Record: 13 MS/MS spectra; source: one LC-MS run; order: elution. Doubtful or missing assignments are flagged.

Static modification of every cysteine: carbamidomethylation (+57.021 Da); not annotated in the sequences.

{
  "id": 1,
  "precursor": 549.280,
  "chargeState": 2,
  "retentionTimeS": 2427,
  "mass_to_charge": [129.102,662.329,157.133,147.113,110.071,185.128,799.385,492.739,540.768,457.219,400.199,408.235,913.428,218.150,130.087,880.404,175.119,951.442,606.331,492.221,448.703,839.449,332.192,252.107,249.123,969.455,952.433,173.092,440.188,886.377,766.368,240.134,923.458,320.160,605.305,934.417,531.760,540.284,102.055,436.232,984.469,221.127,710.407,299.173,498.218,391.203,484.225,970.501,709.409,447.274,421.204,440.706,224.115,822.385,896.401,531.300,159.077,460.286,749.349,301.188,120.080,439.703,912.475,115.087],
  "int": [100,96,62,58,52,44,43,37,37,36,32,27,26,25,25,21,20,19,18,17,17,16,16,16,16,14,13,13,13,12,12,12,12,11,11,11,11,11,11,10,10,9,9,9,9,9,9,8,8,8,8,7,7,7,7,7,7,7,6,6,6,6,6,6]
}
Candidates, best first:
- LANHGLCNAK	firm
Ions assigned:
129.102 y1-H2O
662.329 y6
157.133 a2
147.113 y1
110.071 imm(H)
185.128 b2
799.385 y7
492.739 y9^2+
540.768 prec-NH3^2+
457.219 y8^2+
400.199 y7^2+
408.235 a4
913.428 y8
218.150 y2
130.087 y1-NH3
880.404 b8
951.442 b9
606.331 b6
492.221 y4
448.703 y8-NH3^2+
332.192 y3
252.107 internal NH
766.368 b7
605.305 y5
934.417 b9-NH3
540.284 prec-H2O^2+
436.232 b4
984.469 y9
299.173 b3
484.225 y9-NH3^2+
440.706 b8^2+
224.115 internal NH-CO
896.401 y8-NH3
749.349 b7-NH3

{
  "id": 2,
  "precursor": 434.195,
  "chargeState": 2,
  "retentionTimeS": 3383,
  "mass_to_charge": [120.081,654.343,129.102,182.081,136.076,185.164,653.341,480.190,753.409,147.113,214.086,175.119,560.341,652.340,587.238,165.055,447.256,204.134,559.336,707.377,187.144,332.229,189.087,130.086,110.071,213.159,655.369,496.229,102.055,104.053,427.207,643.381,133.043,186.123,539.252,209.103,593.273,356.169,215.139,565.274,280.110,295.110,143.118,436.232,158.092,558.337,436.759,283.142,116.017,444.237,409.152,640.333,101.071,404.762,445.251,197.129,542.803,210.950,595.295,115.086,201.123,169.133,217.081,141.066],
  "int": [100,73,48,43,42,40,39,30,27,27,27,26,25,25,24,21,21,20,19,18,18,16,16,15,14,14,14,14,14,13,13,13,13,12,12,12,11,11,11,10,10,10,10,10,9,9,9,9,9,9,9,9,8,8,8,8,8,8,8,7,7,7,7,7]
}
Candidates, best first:
- AHFACVY	fair
Ions assigned:
120.081 imm(F)
182.081 y1
136.076 imm(Y)
587.238 b5
110.071 imm(H)
427.207 b4
133.043 imm(C(cam))
209.103 b2
356.169 b3

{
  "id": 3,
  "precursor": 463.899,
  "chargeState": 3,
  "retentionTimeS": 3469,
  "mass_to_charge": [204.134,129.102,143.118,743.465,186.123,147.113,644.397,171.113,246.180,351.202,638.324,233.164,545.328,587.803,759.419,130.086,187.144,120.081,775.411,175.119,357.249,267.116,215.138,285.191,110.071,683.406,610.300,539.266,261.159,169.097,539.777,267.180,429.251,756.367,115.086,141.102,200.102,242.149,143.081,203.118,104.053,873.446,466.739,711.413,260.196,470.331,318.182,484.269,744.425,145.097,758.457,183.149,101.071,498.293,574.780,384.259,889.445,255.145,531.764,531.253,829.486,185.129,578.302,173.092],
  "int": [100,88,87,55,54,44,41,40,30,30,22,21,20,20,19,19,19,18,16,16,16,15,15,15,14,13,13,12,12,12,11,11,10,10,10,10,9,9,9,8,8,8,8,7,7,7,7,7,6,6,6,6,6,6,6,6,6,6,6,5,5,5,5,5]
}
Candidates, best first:
- M(ox)FQGDTSHLPLK	good
Ions assigned:
129.102 y1-H2O
147.113 y1
130.086 y1-NH3
120.081 imm(F)
357.249 y3
267.116 a2
110.071 imm(H)
539.777 y10-NH3^2+
104.053 imm(M)
260.196 y2
470.331 y4
101.071 imm(Q)

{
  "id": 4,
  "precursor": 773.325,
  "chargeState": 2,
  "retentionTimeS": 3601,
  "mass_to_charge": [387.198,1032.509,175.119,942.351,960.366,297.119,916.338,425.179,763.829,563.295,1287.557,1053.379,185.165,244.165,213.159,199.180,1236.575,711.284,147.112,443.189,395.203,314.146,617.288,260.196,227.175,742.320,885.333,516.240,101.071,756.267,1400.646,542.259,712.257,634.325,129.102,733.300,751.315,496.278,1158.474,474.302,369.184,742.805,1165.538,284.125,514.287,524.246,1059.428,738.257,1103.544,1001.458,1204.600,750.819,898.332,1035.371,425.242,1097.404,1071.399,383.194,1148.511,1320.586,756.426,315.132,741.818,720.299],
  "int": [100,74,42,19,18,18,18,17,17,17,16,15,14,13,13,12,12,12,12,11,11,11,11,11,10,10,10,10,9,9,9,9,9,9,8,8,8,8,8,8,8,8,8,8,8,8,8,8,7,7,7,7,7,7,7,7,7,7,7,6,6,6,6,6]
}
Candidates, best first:
- EGQQVTFDTEPDR and an aluminium ion in place of three protons (+23.958 Da), position not fixed by the fragments	good
Ions assigned:
387.198 y3
175.119 y1
297.119 b3-H2O
425.179 b4-H2O
443.189 b4
314.146 internal GQQ
617.288 y5
885.333 y7-H2O
516.240 y4
101.071 imm(Q)
756.267 y6
542.259 b5
369.184 y3-H2O
524.246 b5-H2O
738.257 y6-H2O
315.132 b3

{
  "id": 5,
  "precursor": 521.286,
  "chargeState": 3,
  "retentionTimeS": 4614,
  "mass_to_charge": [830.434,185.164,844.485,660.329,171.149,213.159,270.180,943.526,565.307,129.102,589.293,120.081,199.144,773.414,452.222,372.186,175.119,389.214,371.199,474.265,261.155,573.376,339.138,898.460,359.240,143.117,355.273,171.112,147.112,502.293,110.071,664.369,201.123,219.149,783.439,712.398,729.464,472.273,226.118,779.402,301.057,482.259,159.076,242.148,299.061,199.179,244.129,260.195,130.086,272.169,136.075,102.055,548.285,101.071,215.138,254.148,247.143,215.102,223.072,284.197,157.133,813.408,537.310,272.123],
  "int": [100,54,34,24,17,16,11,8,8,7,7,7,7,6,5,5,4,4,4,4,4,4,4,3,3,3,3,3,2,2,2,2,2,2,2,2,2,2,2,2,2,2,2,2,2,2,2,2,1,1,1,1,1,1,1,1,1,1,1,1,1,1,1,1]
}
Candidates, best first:
- SNHLLVDAN(-nh3)LLQNK	tentative
Ions assigned:
565.307 b5
129.102 y1-H2O
452.222 b4
372.186 y3-NH3
389.214 y3
371.199 y3-H2O
261.155 y2
339.138 b3
898.460 y8
147.112 y1
502.293 y4
110.071 imm(H)
664.369 b6
783.439 y7
712.398 y6
779.402 b7
244.129 y2-NH3
130.086 y1-NH3
548.285 b5-NH3
101.071 imm(Q)
537.310 a5

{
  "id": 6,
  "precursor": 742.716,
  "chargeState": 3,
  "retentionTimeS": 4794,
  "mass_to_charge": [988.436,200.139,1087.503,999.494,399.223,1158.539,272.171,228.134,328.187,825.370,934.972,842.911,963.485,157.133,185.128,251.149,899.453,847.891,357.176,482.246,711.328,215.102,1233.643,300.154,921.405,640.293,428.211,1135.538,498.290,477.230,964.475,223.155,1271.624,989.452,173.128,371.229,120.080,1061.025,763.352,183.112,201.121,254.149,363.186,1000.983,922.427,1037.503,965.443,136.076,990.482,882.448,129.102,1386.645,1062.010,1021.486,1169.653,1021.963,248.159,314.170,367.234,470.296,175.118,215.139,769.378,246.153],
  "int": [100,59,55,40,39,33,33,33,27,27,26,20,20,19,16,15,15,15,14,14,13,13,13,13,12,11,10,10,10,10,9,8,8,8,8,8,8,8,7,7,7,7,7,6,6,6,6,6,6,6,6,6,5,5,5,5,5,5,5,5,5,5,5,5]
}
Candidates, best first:
- NLEAIFETYRPKPSSEKSE picked at isotope +1	good
Ions assigned:
200.139 a2
999.494 y17^2+
228.134 b2
934.972 y16^2+
842.911 y14^2+
899.453 y15^2+
357.176 b3
428.211 b4
120.080 imm(F)
763.352 y7
363.186 y3
136.076 imm(Y)
990.482 y17-H2O^2+
314.170 internal LEA
769.378 y13^2+

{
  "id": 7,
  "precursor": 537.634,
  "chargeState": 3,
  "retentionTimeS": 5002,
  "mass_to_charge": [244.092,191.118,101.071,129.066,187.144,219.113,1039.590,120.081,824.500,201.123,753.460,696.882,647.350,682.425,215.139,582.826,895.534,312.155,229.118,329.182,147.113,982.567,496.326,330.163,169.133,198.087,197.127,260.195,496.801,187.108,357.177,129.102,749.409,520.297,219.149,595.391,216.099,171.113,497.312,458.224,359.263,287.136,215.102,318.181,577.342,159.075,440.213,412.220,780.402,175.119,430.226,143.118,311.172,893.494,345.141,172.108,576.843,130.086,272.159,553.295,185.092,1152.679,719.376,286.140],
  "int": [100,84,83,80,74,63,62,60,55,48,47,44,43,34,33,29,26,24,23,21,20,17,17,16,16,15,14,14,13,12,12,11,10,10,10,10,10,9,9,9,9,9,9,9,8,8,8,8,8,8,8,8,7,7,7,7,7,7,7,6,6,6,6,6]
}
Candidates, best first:
- GADLTLGSAAASVHVLK picked at isotope +1	firm
Ions assigned:
244.092 b3
101.071 a2
129.066 b2
187.144 internal LT-CO
1039.590 y11
824.500 y8
201.123 internal DL-CO
753.460 y7
682.425 y6
215.139 internal LT
895.534 y9
312.155 internal DLT-H2O
229.118 internal DL
329.182 a4
147.113 y1
982.567 y10
496.326 y4
330.163 internal DLT
197.127 internal LT-H2O
260.195 y2
187.108 internal SV
357.177 b4
129.102 y1-H2O
520.297 y11^2+
595.391 y5
216.099 a3
171.113 internal LG
458.224 b5
359.263 y3
287.136 internal GSAA
577.342 y12^2+ isotope
159.075 internal SA
440.213 b5-H2O
143.118 internal LG-CO
576.843 y12^2+
130.086 y1-NH3
272.159 internal TLG
553.295 b6-H2O
1152.679 y12

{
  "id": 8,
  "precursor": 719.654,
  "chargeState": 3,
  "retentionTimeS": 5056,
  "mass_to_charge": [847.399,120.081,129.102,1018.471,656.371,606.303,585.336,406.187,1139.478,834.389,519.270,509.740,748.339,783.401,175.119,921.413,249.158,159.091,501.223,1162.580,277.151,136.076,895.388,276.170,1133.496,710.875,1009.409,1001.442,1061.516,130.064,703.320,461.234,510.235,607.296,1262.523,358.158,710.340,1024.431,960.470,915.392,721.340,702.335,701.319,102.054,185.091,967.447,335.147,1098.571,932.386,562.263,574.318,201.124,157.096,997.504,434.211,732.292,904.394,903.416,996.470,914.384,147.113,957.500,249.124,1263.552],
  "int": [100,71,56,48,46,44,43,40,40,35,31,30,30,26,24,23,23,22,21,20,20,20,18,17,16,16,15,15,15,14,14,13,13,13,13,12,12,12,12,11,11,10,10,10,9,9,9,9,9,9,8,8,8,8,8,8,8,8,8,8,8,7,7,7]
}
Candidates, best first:
- FKN(deam)GNWFEDPSNNSIACR	fair
- FKNGN(deam)WFEDPSNNSIACR	speculative
These differ only in where the modification sits.
Ions assigned for the leading candidate:
120.081 imm(F)
1018.471 y9
606.303 y5
406.187 y3
1139.478 b9
834.389 y7
519.270 y4
509.740 y9^2+
748.339 b6
175.119 y1
921.413 y8
159.091 imm(W)
501.223 y9-NH3^2+
276.170 b2
1133.496 y10
1001.442 y9-NH3
703.320 y6-NH3
702.335 y6-H2O
102.054 imm(E)
185.091 internal PS
335.147 y2
932.386 y16-H2O^2+
562.263 b5
201.124 internal SI
157.096 internal PS-CO
904.394 y8-NH3
903.416 y8-H2O

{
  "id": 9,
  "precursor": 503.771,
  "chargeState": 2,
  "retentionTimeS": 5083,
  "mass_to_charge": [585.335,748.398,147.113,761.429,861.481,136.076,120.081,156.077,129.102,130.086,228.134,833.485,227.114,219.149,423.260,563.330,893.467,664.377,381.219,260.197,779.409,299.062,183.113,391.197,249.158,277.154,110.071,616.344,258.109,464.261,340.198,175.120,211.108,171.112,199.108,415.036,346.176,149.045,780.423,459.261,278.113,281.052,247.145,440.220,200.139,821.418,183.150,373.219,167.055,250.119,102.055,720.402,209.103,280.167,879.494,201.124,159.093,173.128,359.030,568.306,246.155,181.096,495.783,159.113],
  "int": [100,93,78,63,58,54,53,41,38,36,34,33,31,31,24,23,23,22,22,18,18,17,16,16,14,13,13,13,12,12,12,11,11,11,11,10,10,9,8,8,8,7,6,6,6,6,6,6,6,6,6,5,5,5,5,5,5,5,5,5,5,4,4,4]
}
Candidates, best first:
- INYLYLAH	firm
Ions assigned:
136.076 imm(Y)
156.077 y1
228.134 b2
227.114 y2
779.409 y6
391.197 b3
110.071 imm(H)
616.344 y5
340.198 y3
211.108 b2-NH3
780.423 b6
440.220 internal YLY
200.139 a2
209.103 y2-H2O

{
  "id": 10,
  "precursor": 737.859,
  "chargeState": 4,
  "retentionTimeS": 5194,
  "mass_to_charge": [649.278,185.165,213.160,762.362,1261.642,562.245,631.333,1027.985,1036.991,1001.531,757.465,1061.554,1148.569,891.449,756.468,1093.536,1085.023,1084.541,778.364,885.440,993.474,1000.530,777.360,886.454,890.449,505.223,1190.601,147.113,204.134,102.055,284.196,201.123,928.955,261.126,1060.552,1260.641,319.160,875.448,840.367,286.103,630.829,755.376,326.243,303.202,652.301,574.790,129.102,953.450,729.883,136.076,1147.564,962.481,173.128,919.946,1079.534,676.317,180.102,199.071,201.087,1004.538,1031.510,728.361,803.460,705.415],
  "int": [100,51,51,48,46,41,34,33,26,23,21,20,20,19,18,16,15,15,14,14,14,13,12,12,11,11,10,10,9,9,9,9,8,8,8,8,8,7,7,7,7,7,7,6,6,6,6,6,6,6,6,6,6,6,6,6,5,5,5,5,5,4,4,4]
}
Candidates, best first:
- VSEAHQGMLTAIRDPYSESLISGGEDGK picked at isotope +1	firm
Ions assigned:
649.278 y7
762.362 y8
562.245 y6
1027.985 b19-H2O^2+
1036.991 b19^2+
1148.569 y22^2+
1093.536 b20^2+
1085.023 b20-NH3^2+
1084.541 b20-H2O^2+
885.440 b16^2+
993.474 b18^2+
777.360 y15^2+
505.223 y5
147.113 y1
204.134 y2
102.055 imm(E)
201.123 internal SL
928.955 b17^2+
319.160 y3
875.448 y9
840.367 b8
755.376 b14^2+
652.301 b6
129.102 y1-H2O
953.450 b9
136.076 imm(Y)
962.481 y10
173.128 internal SL-CO
919.946 b17-H2O^2+
201.087 internal EA

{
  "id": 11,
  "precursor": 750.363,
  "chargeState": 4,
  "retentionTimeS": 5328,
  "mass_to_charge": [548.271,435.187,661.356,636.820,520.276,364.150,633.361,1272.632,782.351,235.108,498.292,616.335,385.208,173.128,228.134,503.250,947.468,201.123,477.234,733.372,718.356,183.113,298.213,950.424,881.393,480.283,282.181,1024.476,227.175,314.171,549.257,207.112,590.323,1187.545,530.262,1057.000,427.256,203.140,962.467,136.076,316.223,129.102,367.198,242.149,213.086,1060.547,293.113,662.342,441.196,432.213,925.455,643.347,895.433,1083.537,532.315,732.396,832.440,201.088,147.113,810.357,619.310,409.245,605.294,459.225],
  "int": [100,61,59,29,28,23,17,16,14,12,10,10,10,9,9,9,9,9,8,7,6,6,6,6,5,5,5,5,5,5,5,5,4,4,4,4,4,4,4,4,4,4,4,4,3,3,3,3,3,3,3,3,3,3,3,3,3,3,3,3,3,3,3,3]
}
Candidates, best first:
- VTVAMVDAVMSGKEPEVNDTKTYDN(deam)GVK	speculative
Ions assigned:
636.820 b13-NH3^2+
1272.632 b13-NH3
782.351 y14-NH3^2+
173.128 a2
201.123 b2
183.113 b2-H2O
282.181 b3-H2O
1057.000 y19^2+
136.076 imm(Y)
129.102 y1-H2O
925.455 y8
147.113 y1

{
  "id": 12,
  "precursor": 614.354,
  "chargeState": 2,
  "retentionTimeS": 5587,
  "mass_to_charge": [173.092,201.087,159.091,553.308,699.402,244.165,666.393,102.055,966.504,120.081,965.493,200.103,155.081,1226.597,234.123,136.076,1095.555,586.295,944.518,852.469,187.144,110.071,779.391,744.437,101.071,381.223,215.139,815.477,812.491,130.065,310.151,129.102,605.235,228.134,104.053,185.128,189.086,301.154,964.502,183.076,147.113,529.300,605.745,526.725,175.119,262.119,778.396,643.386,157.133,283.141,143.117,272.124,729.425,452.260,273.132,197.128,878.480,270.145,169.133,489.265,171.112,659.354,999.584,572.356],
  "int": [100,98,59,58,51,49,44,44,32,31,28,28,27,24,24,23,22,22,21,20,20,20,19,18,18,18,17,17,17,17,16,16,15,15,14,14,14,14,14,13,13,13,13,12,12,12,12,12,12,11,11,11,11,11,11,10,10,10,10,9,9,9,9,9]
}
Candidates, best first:
- GIIEATAATRPK	good
Ions assigned:
244.165 y2
102.055 imm(E)
944.518 y9
744.437 y7
815.477 y8
129.102 y1-H2O
147.113 y1
529.300 y10^2+
643.386 y6
143.117 a2
171.112 b2
572.356 y5

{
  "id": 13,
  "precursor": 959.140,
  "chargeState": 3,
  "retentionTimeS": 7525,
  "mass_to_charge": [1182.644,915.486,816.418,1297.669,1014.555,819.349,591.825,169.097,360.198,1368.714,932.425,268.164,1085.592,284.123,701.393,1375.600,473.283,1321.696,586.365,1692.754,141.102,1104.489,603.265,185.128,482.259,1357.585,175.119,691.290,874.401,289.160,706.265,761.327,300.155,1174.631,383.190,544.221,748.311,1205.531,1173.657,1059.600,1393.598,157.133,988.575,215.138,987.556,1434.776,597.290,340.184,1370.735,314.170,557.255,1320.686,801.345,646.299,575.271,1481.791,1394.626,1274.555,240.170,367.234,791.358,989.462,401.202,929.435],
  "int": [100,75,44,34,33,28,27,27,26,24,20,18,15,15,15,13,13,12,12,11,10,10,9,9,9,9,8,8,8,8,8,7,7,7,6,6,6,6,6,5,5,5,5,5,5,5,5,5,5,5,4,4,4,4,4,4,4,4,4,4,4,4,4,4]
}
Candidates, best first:
- IAEDDFGALGDTSTLADPAVVDDLIANR picked at isotope +1	firm
Ions assigned:
1182.644 y11
915.486 y8
816.418 y7
1297.669 y12
1014.555 y9
819.349 b8
591.825 y11^2+
169.097 internal PA
360.198 y3
1368.714 y13
932.425 b9
268.164 internal PAV
1085.592 y10
284.123 internal ADP
701.393 y6
1375.600 b14-H2O
473.283 y4
586.365 y5
1692.754 b17
141.102 internal PA-CO
1104.489 b11
185.128 b2
482.259 internal PAVVD
175.119 y1
691.290 b6
289.160 y2
300.155 internal LAD
383.190 internal DPAV
544.221 b5
748.311 b7
1205.531 b12
1393.598 b14
157.133 a2
215.138 internal TL
597.290 internal PAVVDD
314.170 b3
801.345 b8-H2O
1481.791 y14
1274.555 b13-H2O
367.234 internal PAVV
791.358 a8
989.462 b10
401.202 internal TLAD

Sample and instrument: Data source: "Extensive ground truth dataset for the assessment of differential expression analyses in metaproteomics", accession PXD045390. The peptides come from proteins digested with trypsin. Mass spectrometer Orbitrap Exploris 480, fragmentation HCD.